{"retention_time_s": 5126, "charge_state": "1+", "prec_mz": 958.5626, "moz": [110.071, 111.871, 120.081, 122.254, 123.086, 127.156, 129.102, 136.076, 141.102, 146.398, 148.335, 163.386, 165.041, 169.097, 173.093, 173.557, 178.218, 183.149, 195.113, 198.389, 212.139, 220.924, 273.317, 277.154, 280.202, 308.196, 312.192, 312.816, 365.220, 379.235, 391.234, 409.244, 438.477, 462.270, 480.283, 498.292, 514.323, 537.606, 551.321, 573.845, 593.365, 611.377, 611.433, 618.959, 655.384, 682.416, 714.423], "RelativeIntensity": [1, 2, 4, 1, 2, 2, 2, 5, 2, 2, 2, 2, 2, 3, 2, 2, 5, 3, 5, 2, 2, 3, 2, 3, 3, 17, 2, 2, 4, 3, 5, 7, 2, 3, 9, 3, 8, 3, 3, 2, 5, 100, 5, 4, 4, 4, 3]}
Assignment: YLAPPITAL - 0.98
Modified residues: none; Theoretical neutral mass: 957.5535 Da; Precursor error: +1.9 ppm; Intensity explained: 68%; Cleavages seen: 4 of 8; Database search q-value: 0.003; Organism: Homo sapiens
Identified fragments: y5 = 514.323, y6 = 611.377, y7 = 682.416, b2 = 277.154, b6 = 655.384, y6-H2O = 593.365, AP-CO internal = 141.102, AP internal = 169.097, TA internal = 173.093, PP internal = 195.113, PPI internal = 308.196, PIT internal = 312.192, LAPP internal = 379.235, PPIT internal = 409.244, PPITA internal = 480.283, immonium Y = 136.076

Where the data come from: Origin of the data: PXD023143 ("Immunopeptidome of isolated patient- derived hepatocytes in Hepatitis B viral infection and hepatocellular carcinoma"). Sample species: Homo sapiens. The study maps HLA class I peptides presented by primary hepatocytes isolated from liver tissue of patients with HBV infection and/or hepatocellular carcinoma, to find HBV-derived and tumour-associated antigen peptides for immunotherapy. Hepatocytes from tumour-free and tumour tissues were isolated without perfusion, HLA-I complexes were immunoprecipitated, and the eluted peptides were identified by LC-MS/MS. HLA-I immunoprecipitation from isolated hepatocytes; peptides eluted with 0.15% TFA, 10 kDa filtered, C18/HLB desalted; nanoLC (50 cm C18, 2 h gradient) on Orbitrap Fusion Lumos, positive mode, DDA with HCD fragmentation. Recorded for this sample: extract: HLA-I bound peptides (immunoprecipitation). Digestion protocol: none (no protease). Instrument and fragmentation method: Orbitrap Fusion Lumos, HCD.